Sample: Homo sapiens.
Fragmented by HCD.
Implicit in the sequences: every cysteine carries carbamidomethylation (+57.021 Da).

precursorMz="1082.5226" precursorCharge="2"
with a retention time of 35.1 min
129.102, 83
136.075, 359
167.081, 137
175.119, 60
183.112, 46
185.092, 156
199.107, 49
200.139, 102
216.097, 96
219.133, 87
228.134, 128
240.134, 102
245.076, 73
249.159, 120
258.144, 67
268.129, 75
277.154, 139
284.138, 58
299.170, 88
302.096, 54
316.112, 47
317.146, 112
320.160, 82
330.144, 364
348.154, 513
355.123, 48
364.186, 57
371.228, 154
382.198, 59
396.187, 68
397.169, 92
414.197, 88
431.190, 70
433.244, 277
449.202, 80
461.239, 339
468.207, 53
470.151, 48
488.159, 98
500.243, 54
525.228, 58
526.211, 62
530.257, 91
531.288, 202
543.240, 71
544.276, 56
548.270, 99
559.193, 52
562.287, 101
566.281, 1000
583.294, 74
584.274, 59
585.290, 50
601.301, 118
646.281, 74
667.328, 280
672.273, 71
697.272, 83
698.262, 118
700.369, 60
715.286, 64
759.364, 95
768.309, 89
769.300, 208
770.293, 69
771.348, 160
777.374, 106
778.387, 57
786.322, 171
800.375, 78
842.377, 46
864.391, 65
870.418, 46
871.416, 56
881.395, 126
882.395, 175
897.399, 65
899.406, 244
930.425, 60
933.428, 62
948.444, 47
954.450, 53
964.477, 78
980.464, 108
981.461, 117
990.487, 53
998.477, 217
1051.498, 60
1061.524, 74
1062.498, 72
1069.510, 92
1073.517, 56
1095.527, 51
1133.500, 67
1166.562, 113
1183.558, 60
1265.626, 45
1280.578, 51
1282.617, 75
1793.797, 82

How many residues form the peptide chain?
It contains 22 residues.

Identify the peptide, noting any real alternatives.
QVADEGDALVAGGVSQTPSYLS
Chance of being right: 0.99
Other candidates: none

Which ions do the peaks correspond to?
566.281: y5; 348.154: internal PSY; 330.144: internal PSY-H2O; 136.075: immonium Y; 461.239: internal PSYL; 667.328: y6; 899.406: b9; 998.477: b10; 769.300: b8-NH3; 786.322: b8; 185.092: internal PS; 277.154: internal YL; 167.081: internal PS-H2O; 228.134: b2; 881.395: b9-H2O; 249.159: internal YL-CO; 698.262: b7-NH3; 981.461: b10-NH3; 1166.562: y12; 317.146: internal SQT; 980.464: b10-H2O; 777.374: y7-H2O; 200.139: a2; 548.270: y5-H2O; 216.097: internal SQ; 397.169: b4-NH3; 1069.510: b11; 768.309: b8-H2O; 299.170: b3; 414.197: b4; 219.133: y2; 697.272: b7-H2O; 449.202: internal TPSY; 1282.617: b14; 245.076: internal DE; 543.240: b5; 396.187: b4-H2O; 715.286: b7; 526.211: b5-NH3; 1183.558: b13; 1051.498: b11-H2O; 382.198: y3; 525.228: b5-H2O; 364.186: y3-H2O; 871.416: a9; 1073.517: precursor-H2O²⁺; 302.096: internal DEG; 1095.527: y11; 199.107: internal TP; 316.112: internal ADE; 1265.626: y13

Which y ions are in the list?
y2, y3, y5, y6, y11, y12 and y13.

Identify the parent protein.
Betaine--homocysteine S-methyltransferase 1 (BHMT, Q93088), residues 109 to 130.

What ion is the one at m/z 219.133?
The peak at m/z 219.133 belongs to y2, i.e. the last 2 residues (LS), charge 1+.

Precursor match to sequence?
theoretical_mz=1082.5239; error=-1.2 ppm.